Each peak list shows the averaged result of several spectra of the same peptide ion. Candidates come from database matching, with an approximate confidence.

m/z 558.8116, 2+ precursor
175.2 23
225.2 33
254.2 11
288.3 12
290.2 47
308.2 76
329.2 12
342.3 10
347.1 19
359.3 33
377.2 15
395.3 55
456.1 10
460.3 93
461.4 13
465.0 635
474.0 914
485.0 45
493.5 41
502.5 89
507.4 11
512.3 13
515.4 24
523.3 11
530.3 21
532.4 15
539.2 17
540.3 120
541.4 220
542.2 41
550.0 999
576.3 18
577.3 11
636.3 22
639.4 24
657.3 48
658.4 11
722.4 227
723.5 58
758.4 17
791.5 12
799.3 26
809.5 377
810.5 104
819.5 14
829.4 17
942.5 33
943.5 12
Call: LGHSYVTAIR
Confidence in the match: near certain
Elemental formula: C50H81N15O14; Bond coverage: 8 of 9; Source protein: Serotransferrin (Tf, P12346); Location: 334-343; Species: Rattus norvegicus; Order not shown by the fragments: Y5-V6
Marked peaks:
- y1, 175.2
- y3, 359.3
- y4, 460.3
- y6, 722.4
- y7, 809.5
- y8++, 474.0
- y9++, 502.5
- b3, 308.2
- b4, 395.3
- b6, 657.3
- b7, 758.4
- b8, 829.4
- b9, 942.5
- y5-H2O, 541.4
- y8-H2O++, 465.0
- b3-H2O, 290.2
- b5-H2O, 540.3
- b6-H2O, 639.4
- a5, 530.3
- precursor-H2O++, 550.0
- y4 iso1, 461.4
- b6 iso1, 658.4
- y6 iso1, 723.5
- y7 iso1, 810.5
- b9 iso1, 943.5

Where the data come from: The sample under study is from Rattus norvegicus. Fragment ions were generated by CID. The fragment scans are low resolution (about ±0.5 m/z).